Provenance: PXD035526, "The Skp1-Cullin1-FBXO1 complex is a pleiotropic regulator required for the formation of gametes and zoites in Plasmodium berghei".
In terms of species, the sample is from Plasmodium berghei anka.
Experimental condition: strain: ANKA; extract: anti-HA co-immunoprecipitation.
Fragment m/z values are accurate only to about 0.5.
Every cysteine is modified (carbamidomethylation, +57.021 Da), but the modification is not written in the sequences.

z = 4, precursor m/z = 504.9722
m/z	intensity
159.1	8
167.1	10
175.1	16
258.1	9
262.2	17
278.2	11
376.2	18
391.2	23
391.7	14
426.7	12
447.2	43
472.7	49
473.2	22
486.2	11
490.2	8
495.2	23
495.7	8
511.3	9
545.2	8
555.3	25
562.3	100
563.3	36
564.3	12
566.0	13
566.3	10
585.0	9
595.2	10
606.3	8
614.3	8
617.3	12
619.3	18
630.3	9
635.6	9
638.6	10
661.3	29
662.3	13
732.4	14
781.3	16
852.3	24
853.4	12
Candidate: no confident match